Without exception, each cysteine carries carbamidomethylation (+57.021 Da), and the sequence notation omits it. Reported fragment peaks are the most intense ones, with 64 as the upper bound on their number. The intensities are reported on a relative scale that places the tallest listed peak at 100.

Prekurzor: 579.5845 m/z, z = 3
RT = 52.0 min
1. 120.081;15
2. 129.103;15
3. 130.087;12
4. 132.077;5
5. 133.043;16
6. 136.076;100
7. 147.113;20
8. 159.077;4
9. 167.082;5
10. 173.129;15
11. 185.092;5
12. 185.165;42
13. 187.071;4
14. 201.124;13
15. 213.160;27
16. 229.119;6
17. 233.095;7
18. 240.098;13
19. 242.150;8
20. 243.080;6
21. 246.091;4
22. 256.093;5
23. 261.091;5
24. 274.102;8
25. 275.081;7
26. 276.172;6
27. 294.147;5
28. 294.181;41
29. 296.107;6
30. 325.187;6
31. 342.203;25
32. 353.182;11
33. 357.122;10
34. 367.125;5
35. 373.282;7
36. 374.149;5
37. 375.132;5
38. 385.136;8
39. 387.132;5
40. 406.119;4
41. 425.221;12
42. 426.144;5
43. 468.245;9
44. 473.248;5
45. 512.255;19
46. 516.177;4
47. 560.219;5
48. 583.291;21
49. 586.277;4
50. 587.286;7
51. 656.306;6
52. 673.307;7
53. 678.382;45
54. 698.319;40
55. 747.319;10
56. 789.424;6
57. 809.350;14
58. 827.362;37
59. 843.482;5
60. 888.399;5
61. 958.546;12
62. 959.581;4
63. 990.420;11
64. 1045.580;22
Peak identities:
147.11 y1+
294.18 y2+
425.22 y3+
512.26 y4+
583.29 y5+
698.32 y6+
827.36 y7+
990.42 y8+
213.16 b2+
342.20 b3+
473.25 b4+
587.29 b5+
747.32 b6+
129.10 y1-H2O+
130.09 y1-NH3+
276.17 y2-H2O+
809.35 y7-H2O+
185.17 a2+
159.08 int(AS)
187.07 int(DA)
201.12 int(VE-CO)
229.12 int(VE)
233.10 int(EM-CO)
243.08 int(EM-H2O)
246.09 int(MN)
256.09 int(DAS-H2O)
261.09 int(EM)
274.10 int(DAS)
275.08 int(NC)
357.12 int(EMN-H2O)
375.13 int(EMN)
406.12 int(MNC)
120.08 immonium F
133.04 immonium C(cam)
136.08 immonium Y
Peptide call: LVEMNCYEDASMFK
Estimated confidence: very high
Modifications: only the fixed ones | Molecular formula: C74H113N17O25S3 | Precursor error: +3.5 ppm | Bonds covered: 12 of 13 | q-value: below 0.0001 | Stretches of unproven order: L1-V2

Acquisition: Digestion of the proteins employed trypsin. Fragmentation type: HCD.